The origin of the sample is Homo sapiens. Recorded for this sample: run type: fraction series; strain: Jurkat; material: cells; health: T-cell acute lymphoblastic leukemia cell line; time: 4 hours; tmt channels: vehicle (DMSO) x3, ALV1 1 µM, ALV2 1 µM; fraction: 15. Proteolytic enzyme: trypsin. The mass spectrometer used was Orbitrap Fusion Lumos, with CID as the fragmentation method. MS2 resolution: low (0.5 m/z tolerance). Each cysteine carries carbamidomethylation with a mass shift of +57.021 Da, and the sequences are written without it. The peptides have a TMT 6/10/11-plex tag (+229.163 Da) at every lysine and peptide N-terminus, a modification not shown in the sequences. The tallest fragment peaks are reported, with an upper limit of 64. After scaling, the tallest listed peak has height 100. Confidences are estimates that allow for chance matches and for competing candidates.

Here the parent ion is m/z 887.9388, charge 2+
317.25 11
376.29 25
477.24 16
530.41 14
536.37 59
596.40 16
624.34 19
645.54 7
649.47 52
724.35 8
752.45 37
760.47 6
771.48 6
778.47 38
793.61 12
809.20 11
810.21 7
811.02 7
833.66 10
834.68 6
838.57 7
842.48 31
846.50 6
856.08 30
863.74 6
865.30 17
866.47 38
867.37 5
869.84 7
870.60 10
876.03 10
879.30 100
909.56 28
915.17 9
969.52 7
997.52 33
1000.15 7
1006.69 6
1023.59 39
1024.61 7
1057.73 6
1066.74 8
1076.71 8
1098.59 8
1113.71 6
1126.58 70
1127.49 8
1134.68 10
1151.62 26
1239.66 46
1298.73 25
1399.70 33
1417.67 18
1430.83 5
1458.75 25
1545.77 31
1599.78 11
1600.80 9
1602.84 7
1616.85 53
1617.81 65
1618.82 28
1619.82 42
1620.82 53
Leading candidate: SCFQNMEICK
Assignment confidence: very high
PTMs: only the fixed ones
Molecular formula: C69[13C]8H125N17[15N]2O22S3
Backbone bonds with an ion: 9 of 9
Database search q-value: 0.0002
Neutral mass: 1773.863 Da
Order not fixed by the main ion series: none
Matched peaks: {"parent-H2O++": 879.30, "b7": 1126.58, "y2": 536.37, "y3": 649.47, "b8": 1239.66, "y6": 1023.59, "b5": 866.47, "y4": 778.47, "b4": 752.45, "b9": 1399.70, "b6": 997.52, "y5": 909.56, "y7": 1151.62, "y9": 1458.75, "y8": 1298.73, "y1": 376.29, "b3": 624.34, "b2": 477.24, "a3": 596.40, "b1": 317.25, "y7-NH3": 1134.68, "a7": 1098.59, "b7 isotope": 1127.49, "a4": 724.35, "y6 isotope": 1024.61, "a6": 969.52, "a5": 838.57, "y4-H2O": 760.47, "y6-NH3": 1006.69, "b5 isotope": 867.37}